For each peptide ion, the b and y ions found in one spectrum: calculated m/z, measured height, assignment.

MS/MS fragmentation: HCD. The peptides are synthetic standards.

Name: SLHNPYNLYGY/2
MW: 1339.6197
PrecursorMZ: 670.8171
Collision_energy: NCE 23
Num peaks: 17
182.0812 30 y1
239.1026 68 y2
338.1823 4 b3
402.1660 42 y3
413.6957 10 b7 2+
452.2252 15 b4
470.2378 40 b8 2+
515.2500 8 y4
551.7695 23 b9 2+
580.2802 21 b10 2+
629.2930 3 y5
712.3413 11 b6
826.3842 26 b7
889.4091 4 y7
939.4683 100 b8
1102.5316 59 b9
1159.5531 20 b10

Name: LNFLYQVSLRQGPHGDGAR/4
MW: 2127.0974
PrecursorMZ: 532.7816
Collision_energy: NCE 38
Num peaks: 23
175.1190 28 y1
228.1343 53 b2
303.1775 94 y3
306.6461 3 y6 2+
355.1725 1 y7 2+
375.2027 20 b3
418.2045 3 y4
450.5726 7 y13 3+
475.2259 24 y5
493.2588 5 y14 3+
525.7630 6 y10 2+
547.6132 16 y15 3+
582.3051 9 y11 2+
612.2849 6 y6
625.8210 72 y12 2+
675.3553 100 y13 2+
709.3376 11 y7
739.3846 71 y14 2+
766.3591 12 y8
820.9162 89 y15 2+
877.4583 26 y16 2+
878.4771 10 b7
894.4177 8 y9

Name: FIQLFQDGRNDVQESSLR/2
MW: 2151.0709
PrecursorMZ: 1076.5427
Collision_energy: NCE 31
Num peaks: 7
175.1190 33 y1
389.2183 44 b3
462.2671 33 y4
630.8182 100 y11 2+
818.4366 56 y7
1260.6292 22 y11
1334.6488 33 b11

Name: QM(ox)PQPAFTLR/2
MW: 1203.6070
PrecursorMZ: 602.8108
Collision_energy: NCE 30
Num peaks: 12
175.1190 4 y1
276.1013 20 b2
352.7081 2 y6 2+
373.1540 2 b3
389.2507 4 y3
465.2638 18 y8 2+
536.3191 3 y4
538.7815 3 y9 2+
607.3562 2 y5
704.4090 61 y6
832.4676 4 y7
929.5203 100 y8

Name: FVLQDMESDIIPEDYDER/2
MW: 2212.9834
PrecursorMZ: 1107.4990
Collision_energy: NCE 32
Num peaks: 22
175.1190 6 y1
247.1441 18 b2
304.1616 23 y2
360.2282 5 b3
419.1885 2 y3
488.2867 2 b4
582.2518 14 y4
603.3137 5 b5
697.2787 7 y5
734.3542 1 b6
826.3214 2 y6
863.3968 3 b7
923.3741 100 y7
1036.4581 18 y8
1065.4557 6 b9
1149.5422 8 y9
1178.5398 2 b10
1264.5692 6 y10
1351.6012 11 y11
1480.6438 6 y12
1611.6843 3 y13
1726.7112 5 y14

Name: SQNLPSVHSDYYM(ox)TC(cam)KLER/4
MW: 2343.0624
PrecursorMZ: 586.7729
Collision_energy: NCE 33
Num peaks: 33
175.1190 21 y1
216.0979 76 b2
304.1616 5 y2
330.1408 22 b3
353.1892 5 y5 2+
403.7131 6 y6 2+
417.2456 13 y3
427.1985 2 y9 3+
443.2249 5 b4
477.2308 6 y7 2+
533.2516 2 b10 2+
540.2378 21 y12 3+
545.3406 13 y4
558.7625 6 y8 2+
573.2606 10 y13 3+
602.2713 16 y14 3+
634.6222 100 y15 3+
640.2941 13 y9 2+
672.3169 9 y16 3+
697.8076 8 y10 2+
705.3712 17 y5
710.3312 4 y17 3+
741.3236 34 y11 2+
806.4189 27 y6
809.8531 44 y12 2+
859.3873 11 y13 2+
902.9033 12 y14 2+
951.4297 50 y15 2+
953.4543 8 y7
1116.5176 5 y8
1279.5809 2 y9
1394.6079 2 y10
1481.6399 5 y11

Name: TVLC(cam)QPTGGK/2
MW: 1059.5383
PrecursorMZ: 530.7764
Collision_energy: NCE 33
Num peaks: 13
147.1128 6 y1
201.1234 53 b2
204.1343 2 y2
261.1557 9 y3
314.2074 5 b3
362.2034 5 y4
374.1763 6 y7 2+
430.7184 7 y8 2+
459.2562 76 y5
587.3148 14 y6
747.3454 51 y7
860.4294 100 y8
959.4979 2 y9

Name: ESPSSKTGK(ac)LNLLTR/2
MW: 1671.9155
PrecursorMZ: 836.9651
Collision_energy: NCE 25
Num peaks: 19
175.1190 2 y1
276.1666 2 y2
389.2507 4 y3
593.3693 2 y10 2+
616.2937 1 b6
616.3777 4 y5
636.8853 7 y11 2+
680.4014 2 y12 2+
717.3414 5 b7
728.9277 100 y13 2+
772.4437 28 y14 2+
774.3629 1 b8
944.4683 2 b9
956.5887 17 y8
1057.6365 26 y9
1185.7313 5 y10
1272.7634 2 y11
1359.7954 2 y12
1456.8481 1 y13

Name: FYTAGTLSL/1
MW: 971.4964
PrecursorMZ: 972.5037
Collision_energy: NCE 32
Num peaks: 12
132.1019 5 y1
219.1339 41 y2
311.1390 100 b2
332.2180 16 y3
412.1867 83 b3
483.2238 18 b4
540.2453 16 b5
561.3243 12 y6
641.2930 27 b6
662.3719 7 y7
754.3770 12 b7
841.4091 4 b8

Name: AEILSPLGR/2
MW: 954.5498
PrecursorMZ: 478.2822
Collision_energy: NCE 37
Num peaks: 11
175.1190 15 y1
201.0870 85 b2
221.6423 7 y4 2+
232.1404 5 y2
265.1583 1 y5 2+
314.1711 15 b3
345.2245 4 y3
442.2773 48 y4
529.3093 100 y5
642.3933 92 y6
755.4774 44 y7

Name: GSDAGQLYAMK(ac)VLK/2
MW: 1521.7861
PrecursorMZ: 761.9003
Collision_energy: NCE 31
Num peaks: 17
145.0608 3 b2
147.1128 13 y1
260.0877 36 b3
260.1969 13 y2
331.1248 18 b4
359.2653 15 y3
388.1463 11 b5
516.2049 5 b6
529.3708 27 y4
629.2889 5 b7
660.4113 24 y5
731.4484 50 y6
894.5117 100 y7
1007.5958 71 y8
1135.6544 17 y9
1192.6759 44 y10
1263.7130 5 y11

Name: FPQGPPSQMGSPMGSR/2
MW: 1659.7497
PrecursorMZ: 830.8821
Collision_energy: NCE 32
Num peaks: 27
175.1190 9 y1
245.1284 18 b2
262.1510 6 y2
319.1725 10 y3
373.1870 15 b3
430.2085 24 b4
519.2288 2 y10 2+
527.2612 3 b5
547.2657 29 y5
567.7552 8 y11 2+
616.2816 100 y12 2+
634.2977 10 y6
644.7923 12 y13 2+
691.3192 35 y7
708.8215 3 y14 2+
757.3480 39 y15 2+
822.3597 39 y8
839.4046 2 b8
950.4183 16 y9
970.4451 1 b9
1037.4503 15 y10
1114.4987 4 b11
1134.5031 59 y11
1231.5558 58 y12
1288.5773 94 y13
1399.6133 17 b14
1416.6359 24 y14